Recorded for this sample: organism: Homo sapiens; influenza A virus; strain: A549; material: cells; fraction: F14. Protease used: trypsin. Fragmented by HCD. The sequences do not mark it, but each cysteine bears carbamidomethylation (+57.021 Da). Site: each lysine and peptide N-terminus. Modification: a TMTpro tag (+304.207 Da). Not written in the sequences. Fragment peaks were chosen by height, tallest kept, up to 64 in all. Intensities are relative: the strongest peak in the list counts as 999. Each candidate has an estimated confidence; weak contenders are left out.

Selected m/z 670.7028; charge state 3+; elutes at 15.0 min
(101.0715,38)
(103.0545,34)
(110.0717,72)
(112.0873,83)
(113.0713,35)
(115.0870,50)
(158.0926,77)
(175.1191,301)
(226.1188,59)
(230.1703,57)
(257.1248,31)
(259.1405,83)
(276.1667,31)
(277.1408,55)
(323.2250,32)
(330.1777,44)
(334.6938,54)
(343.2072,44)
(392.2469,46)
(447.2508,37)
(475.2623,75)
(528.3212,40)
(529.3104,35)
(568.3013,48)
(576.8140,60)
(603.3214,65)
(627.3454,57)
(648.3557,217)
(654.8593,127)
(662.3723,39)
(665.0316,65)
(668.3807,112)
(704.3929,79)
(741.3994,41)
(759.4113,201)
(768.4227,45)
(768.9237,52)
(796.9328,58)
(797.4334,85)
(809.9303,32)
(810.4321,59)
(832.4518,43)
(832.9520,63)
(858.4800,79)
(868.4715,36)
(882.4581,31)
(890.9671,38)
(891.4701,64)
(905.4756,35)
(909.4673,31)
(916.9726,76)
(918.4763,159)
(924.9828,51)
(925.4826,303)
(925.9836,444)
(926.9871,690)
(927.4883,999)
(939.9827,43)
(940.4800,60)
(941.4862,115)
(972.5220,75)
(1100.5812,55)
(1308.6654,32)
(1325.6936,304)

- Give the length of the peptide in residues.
  The peptide has 16 residues.

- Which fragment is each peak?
  imm Q = 101.0715, imm H = 110.0717, imm R-NH3 = 112.0873, y1-NH3 = 158.0926, y1 = 175.1191, int. QGA = 257.1248, y2-NH3 = 259.1405, y2 = 276.1667, y3-NH3 = 330.1777, b3-NH3^2+ = 334.6938, b3^2+ = 343.2072, b1 = 392.2469, b5-NH3^2+ = 447.2508, y5 = 475.2623, b2 = 529.3104, b7-NH3^2+ = 568.3013, b7^2+ = 576.8140, y6 = 603.3214, b9^2+ = 654.8593, p-NH3^3+ = 665.0316, b3-NH3 = 668.3807, b10^2+ = 704.3929, y14^2+ = 741.3994, y8 = 759.4113, b11^2+ = 768.4227, b11^2+ isotope = 768.9237, b12^2+ = 796.9328, b12^2+ isotope = 797.4334, y15^2+ = 809.9303, y15^2+ isotope = 810.4321, b13^2+ = 832.4518, b13^2+ isotope = 832.9520, y9 = 858.4800, y10 = 972.5220, y11 = 1100.5812, y13-NH3 = 1308.6654, y13 = 1325.6936

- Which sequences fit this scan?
  1) SHRPQQNVGVQGAATR, probability 99%

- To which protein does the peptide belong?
  Zinc finger protein 217 (ZNF217, O75362, Homo sapiens), residues 820 to 835.